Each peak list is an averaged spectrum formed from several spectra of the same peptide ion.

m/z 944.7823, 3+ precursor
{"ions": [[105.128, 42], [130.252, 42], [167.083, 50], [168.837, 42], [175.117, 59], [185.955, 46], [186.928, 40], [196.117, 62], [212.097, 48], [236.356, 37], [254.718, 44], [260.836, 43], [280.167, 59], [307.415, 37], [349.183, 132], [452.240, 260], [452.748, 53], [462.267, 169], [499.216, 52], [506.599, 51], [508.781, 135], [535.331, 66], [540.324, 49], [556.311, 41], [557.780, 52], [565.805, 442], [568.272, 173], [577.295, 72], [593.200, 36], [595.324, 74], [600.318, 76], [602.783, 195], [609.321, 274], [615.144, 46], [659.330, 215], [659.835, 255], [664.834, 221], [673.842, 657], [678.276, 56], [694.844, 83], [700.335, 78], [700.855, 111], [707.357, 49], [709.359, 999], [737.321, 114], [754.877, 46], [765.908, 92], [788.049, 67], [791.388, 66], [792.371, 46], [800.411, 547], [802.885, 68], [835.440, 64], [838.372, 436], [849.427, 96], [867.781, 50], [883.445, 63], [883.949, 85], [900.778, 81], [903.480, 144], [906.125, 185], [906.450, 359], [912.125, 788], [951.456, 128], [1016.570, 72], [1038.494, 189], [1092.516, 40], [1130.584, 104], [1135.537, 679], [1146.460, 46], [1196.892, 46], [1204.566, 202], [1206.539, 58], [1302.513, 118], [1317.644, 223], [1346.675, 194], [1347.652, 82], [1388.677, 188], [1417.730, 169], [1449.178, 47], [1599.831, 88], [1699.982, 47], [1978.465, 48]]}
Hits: {"(itraq4)-NK(itraq4)QEDLNSEALS(ph)PSITC(cam)DLSSR": 0.99}
Modifications: an iTRAQ 4-plex tag on the N-terminus, an iTRAQ 4-plex tag on K2, phosphorylation on S12 and carbamidomethylation on C17
Molecular formula: C107[13C]6H191N32[15N]2O46PS
Backbone bonds with an ion: 16 of 21
Protein's organism: Mus musculus
Peak assignments:
  709.359 b10 2+
  912.125 prec-H3PO4 3+
  1135.537 y10
  673.842 b9 2+
  800.411 b12-H3PO4 2+
  565.805 b7 2+
  838.372 y7
  609.321 b8 2+
  452.240 b5 2+
  659.835 y12-H3PO4 2+ isotope
  1317.644 y12-H3PO4
  664.834 b9-H2O 2+
  659.330 y12-H3PO4 2+
  1204.566 y11-H3PO4
  602.783 y11-H3PO4 2+
  1346.675 b9
  1038.494 y9
  1388.677 y13-H3PO4
  568.272 y10 2+
  462.267 y4
  1417.730 b10
  903.480 b5
  508.781 b6 2+
  349.183 y3
  951.456 y8
  1302.513 y11
  737.321 y6
  700.855 b10-NH3 2+
  1130.584 b7
  765.908 b11 2+
  1599.831 b12-H3PO4
  694.844 y13-H3PO4 2+
  600.318 b8-H2O 2+
  1016.570 b6
  577.295 y5
  802.885 y15-H3PO4 2+
  175.117 y1
  452.748 b5 2+ isotope

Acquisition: Source species: Mus musculus. Fragmented using HCD.